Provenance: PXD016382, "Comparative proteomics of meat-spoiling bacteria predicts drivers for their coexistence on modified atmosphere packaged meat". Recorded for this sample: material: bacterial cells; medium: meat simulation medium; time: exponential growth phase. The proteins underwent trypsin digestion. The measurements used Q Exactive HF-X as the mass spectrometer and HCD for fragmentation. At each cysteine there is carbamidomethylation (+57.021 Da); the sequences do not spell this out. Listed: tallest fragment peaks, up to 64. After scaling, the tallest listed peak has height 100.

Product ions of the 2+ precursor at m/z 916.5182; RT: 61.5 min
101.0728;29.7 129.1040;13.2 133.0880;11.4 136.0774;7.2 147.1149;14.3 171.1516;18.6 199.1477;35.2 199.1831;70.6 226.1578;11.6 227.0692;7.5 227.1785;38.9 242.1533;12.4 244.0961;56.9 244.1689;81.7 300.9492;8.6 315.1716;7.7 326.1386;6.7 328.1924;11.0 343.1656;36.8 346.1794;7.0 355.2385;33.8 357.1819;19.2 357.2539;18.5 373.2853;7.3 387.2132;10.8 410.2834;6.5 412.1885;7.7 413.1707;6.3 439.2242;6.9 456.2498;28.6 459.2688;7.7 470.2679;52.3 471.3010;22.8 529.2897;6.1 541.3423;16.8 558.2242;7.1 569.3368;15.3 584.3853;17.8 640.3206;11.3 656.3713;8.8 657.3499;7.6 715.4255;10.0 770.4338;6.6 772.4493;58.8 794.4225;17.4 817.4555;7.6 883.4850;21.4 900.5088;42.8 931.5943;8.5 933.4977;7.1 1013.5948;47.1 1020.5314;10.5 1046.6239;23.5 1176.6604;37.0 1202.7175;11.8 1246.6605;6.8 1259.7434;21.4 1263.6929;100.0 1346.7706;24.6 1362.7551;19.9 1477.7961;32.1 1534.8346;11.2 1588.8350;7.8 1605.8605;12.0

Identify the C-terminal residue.
The residue is lysine (K).

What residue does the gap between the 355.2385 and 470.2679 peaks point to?
The difference is 115.0294, which corresponds to aspartate (D), residue mass 115.0269.

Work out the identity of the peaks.
147.1149 (y1); 244.1689 (y2); 357.2539 (y3); 471.3010 (y4); 584.3853 (y5); 715.4255 (y6); 772.4493 (y7); 900.5088 (y8); 1013.5948 (y9); 1176.6604 (y10); 1263.6929 (y11); 1362.7551 (y12); 1477.7961 (y13); 1605.8605 (y14); 227.1785 (b2); 355.2385 (b3); 470.2679 (b4); 569.3368 (b5); 656.3713 (b6); 129.1040 (y1-H2O); 226.1578 (y2-H2O); 883.4850 (y8-NH3); 1246.6605 (y11-NH3); 794.4225 (y14-H2O^2+); 199.1831 (a2); 541.3423 (a5); 242.1533 (internal-IQ); 244.0961 (internal-QD); 343.1656 (internal-QDV); 357.1819 (internal-IQD); 456.2498 (internal-IQDV); 101.0728 (Imm-Q); 136.0774 (Imm-Y)

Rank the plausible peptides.
1. LIQDVSYLQGMLNLPK (99%)

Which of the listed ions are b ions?
b2, b3, b4, b5 and b6.

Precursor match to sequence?
+16.6 ppm, based on a calculated m/z of 916.5030.

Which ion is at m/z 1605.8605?
Peak at m/z 1605.8605, assigned y14: the last 14 residues (QDVSYLQGMLNLPK), charge 1+.

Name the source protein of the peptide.
Class I SAM-dependent methyltransferase (MX635_05005, A0AAW8RC00, Carnobacterium divergens), residues 263 to 278; number of other genes with the same peptide: 1.